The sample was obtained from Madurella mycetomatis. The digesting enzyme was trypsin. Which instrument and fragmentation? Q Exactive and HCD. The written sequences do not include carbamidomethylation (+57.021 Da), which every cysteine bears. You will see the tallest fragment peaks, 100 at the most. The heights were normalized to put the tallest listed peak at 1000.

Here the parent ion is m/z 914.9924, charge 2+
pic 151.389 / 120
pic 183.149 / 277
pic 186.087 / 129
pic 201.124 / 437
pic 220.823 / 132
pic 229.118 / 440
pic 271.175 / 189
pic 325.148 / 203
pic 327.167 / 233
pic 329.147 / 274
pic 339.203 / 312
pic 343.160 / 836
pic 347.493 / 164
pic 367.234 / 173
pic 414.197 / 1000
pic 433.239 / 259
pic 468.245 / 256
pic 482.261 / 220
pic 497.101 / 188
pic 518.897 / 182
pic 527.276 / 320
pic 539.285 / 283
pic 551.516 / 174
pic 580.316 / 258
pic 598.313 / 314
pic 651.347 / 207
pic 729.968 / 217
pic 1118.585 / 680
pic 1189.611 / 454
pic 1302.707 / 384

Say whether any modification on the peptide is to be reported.
No, there is none to report.

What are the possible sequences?
DLNALLAPIQEAFQASK, probability 99%

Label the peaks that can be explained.
414.197 (b4), 343.160 (b3), 1118.585 (y10), 1189.611 (y11), 229.118 (b2), 201.124 (a2), 1302.707 (y12), 527.276 (b5), 339.203 (internal PIQ), 539.285 (internal PIQEA), 329.147 (internal QEA), 433.239 (y4), 580.316 (y5), 468.245 (internal PIQE), 651.347 (y6), 325.148 (b3-18), 186.087 (internal NA)

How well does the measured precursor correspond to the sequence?
theoretical_mz=914.9938; error=-1.5 ppm.